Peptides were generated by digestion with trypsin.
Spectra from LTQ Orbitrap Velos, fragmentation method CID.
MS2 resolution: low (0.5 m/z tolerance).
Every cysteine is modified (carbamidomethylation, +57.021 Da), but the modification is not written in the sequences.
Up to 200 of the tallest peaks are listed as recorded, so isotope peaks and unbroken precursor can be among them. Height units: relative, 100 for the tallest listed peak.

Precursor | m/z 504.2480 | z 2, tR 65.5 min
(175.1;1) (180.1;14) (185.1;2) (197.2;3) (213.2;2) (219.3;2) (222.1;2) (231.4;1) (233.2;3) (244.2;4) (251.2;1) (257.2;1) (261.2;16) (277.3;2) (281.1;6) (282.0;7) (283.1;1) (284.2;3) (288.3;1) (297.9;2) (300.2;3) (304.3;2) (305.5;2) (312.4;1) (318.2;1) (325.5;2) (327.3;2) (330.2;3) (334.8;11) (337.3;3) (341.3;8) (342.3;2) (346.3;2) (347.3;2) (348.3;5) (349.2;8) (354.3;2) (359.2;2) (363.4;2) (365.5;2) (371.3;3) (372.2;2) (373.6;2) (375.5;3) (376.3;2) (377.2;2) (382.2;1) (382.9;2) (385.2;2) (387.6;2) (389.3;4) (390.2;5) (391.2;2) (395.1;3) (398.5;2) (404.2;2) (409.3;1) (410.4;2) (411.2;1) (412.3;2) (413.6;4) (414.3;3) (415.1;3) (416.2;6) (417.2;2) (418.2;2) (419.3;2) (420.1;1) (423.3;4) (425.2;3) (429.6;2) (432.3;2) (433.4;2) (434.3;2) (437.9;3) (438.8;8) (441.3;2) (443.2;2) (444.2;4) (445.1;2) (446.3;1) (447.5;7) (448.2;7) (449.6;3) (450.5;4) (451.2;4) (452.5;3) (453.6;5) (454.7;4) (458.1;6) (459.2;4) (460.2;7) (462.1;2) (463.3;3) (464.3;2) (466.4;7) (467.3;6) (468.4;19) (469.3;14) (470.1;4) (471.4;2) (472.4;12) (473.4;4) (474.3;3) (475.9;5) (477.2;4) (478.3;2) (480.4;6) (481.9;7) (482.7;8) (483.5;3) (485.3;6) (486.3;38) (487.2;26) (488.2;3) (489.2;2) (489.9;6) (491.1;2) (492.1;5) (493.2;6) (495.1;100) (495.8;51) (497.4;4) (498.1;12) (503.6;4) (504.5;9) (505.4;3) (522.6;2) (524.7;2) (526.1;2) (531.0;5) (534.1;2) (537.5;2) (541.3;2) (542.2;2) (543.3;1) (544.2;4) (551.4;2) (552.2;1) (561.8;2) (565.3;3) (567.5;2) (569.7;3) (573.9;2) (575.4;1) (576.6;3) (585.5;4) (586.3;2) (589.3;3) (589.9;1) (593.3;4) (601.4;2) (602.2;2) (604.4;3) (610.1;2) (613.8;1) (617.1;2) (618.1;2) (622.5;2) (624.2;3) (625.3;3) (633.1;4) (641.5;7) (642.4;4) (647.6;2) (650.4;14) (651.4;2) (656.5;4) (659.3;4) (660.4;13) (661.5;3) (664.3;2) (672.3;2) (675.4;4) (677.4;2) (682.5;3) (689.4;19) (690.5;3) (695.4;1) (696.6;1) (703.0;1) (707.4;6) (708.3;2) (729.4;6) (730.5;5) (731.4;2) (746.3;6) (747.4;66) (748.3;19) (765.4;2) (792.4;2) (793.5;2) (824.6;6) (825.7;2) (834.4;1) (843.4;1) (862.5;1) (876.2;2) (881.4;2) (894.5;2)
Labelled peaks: {"349.2": "y3+ +AMK", "660.4": "y6+ +PVD", "747.4": "y7+ +S", "261.2": "b2+ +IM[Oxidation]", "348.3": "b3+ +S", "544.2": "b5+ +PV", "659.3": "b6+ +D", "330.2": "b3-H2O+", "495.1": "precursor-H2O++", "661.5": "y6+ iso1", "748.3": "y7+ iso1"}
Candidate: IM[Oxidation]SPVDAMK [98%]
Calculated monoisotopic mass: 1006.4827 Da | Mass error: -1.3 ppm | Intensity explained: 24% | Backbone bonds with an ion: 4 of 8 | Residues the ladder does not order: I1-M2, P4-V5, A7-K9